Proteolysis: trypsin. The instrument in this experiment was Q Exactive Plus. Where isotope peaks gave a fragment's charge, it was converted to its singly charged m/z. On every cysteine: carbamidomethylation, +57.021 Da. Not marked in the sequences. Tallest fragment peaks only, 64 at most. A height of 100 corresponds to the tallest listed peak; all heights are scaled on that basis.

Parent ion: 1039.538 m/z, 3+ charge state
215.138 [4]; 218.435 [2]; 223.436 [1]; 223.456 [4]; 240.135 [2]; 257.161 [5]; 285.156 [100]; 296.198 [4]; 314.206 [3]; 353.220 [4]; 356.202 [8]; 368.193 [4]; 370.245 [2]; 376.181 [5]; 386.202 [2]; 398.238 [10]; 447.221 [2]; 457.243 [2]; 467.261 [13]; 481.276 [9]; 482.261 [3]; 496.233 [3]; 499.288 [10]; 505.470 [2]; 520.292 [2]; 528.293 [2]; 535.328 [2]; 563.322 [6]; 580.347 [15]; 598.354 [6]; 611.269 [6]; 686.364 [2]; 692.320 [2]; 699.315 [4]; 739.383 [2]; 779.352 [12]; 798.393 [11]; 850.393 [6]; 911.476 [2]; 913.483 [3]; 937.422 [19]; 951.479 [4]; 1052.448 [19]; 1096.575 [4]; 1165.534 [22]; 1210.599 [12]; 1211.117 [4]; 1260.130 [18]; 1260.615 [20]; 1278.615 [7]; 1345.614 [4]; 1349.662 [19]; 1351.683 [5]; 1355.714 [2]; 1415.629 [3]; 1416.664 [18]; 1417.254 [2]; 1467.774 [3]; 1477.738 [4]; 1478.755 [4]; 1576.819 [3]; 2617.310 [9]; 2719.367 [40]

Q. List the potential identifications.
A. ANVITVVDDGDVDKVVKAILDSASTGSAGDGK
Confidence: 99%

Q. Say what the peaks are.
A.
215.14,IT internal
257.16,a3
285.16,b3
296.20,VIT-18 internal
314.21,VIT internal
370.25,a4
376.18,y4
398.24,b4
447.22,y5
481.28,b5-18
482.26,b5-17
499.29,b5
580.35,b6-18
598.35,b6
692.32,y8
739.38,y16^2
779.35,y9
850.39,y10
911.48,b18-17^2
937.42,y11
1052.45,y12
1165.53,y13
1210.60,y25^2
1260.13,y26^2
1260.62,y14-18
1278.62,y14
1349.66,y15
1351.68,y28-17^2
1477.74,y16
1576.82,y17
2719.37,y28

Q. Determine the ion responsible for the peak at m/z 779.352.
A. Peak m/z 779.352 -> y9: the last 9 residues (STGSAGDGK), charge 1+.

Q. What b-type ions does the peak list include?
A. b3, b4, b5 and b6.

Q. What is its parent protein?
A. Nitrogen regulatory protein P-II (NVIE_013340, A0A060HPU0), residues 61 to 92.